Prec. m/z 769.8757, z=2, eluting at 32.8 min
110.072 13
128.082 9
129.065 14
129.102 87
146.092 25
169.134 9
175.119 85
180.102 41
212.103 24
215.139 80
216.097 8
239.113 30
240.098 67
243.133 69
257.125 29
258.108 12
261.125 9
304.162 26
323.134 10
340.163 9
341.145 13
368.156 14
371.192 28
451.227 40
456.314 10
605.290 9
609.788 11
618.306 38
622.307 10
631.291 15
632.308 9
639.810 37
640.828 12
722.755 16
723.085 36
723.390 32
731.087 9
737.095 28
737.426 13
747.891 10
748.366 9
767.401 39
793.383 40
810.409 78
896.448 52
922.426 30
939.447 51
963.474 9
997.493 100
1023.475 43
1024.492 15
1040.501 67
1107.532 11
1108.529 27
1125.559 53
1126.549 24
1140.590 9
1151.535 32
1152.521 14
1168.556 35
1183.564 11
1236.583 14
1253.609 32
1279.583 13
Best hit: IEQQTESTK[+43.0058]FER
Estimated confidence: high, 90%
Alternative assignments: none close
Chemical formula: C64H103N19O25
Error: -0.3 ppm
Protein match: EF-hand domain-containing protein (DPMN_123039, A0A9D4GTP7)
Location: 151-162
Neutral mass: 1537.737 Da
Order taken from the database: I1-E2, S7-K9
Interpreted peaks:
110.072 13 n/a
128.082 9 n/a
129.065 14 n/a
129.102 87 n/a
146.092 25 n/a
169.134 9 n/a
175.119 85 y1
180.102 41 n/a
212.103 24 n/a
215.139 80 a2
216.097 8 n/a
239.113 30 n/a
240.098 67 EQ-H2O internal
243.133 69 b2
257.125 29 QQ internal
258.108 12 EQ internal
261.125 9 n/a
304.162 26 y2
323.134 10 n/a
340.163 9 n/a
341.145 13 n/a
368.156 14 n/a
371.192 28 b3
451.227 40 y3
456.314 10 n/a
605.290 9 n/a
609.788 11 b10-NH3^2+
618.306 38 b10^2+
622.307 10 n/a
631.291 15 n/a
632.308 9 n/a
639.810 37 y10-H2O^2+
640.828 12 n/a
722.755 16 n/a
723.085 36 n/a
723.390 32 n/a
731.087 9 n/a
737.095 28 n/a
737.426 13 n/a
747.891 10 n/a
748.366 9 n/a
767.401 39 n/a
793.383 40 y6-NH3
810.409 78 y6
896.448 52 n/a
922.426 30 y7-NH3
939.447 51 y7
963.474 9 n/a
997.493 100 n/a
1023.475 43 y8-NH3
1024.492 15 n/a
1040.501 67 y8
1107.532 11 n/a
1108.529 27 n/a
1125.559 53 n/a
1126.549 24 n/a
1140.590 9 n/a
1151.535 32 y9-NH3
1152.521 14 n/a
1168.556 35 y9
1183.564 11 n/a
1236.583 14 n/a
1253.609 32 n/a
1279.583 13 y10-NH3

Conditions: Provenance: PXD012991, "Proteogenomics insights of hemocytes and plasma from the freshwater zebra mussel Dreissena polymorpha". Taxon: Dreissena polymorpha. The protease here was trypsin. Mass spectrometer used: Q Exactive.